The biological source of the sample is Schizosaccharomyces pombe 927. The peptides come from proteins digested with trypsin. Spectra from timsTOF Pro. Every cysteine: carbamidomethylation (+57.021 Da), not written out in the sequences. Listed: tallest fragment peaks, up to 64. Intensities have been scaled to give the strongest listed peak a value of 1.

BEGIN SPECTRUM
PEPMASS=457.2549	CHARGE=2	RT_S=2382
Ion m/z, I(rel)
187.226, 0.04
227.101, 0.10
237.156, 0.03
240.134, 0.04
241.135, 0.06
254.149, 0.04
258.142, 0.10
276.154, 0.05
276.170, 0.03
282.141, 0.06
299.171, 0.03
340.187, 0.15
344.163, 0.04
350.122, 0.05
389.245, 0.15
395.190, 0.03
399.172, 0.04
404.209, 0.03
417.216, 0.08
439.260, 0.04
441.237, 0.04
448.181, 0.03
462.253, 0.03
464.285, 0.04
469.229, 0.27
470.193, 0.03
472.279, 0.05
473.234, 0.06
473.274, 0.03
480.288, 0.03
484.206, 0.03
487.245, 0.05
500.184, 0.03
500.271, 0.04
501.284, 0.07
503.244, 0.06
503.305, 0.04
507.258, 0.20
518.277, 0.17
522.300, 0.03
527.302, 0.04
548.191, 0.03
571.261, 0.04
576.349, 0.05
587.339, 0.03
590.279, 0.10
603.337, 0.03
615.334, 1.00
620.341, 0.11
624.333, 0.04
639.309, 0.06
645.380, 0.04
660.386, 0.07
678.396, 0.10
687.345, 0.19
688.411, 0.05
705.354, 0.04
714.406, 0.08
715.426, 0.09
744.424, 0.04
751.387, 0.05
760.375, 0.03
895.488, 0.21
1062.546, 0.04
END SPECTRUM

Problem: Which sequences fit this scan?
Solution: QAVPEIEK (very high)

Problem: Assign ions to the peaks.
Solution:
y(2)-H2O	258.142
y(2)	276.154
b(3)-NH3	282.141
b(3)	299.171
int PEI	340.187
y(3)	389.245
int PEIE	469.229
y(4)-H2O	500.271
b(5)-H2O	507.258
y(4)	518.277
y(5)	615.334
b(6)-H2O	620.341
y(6)	714.406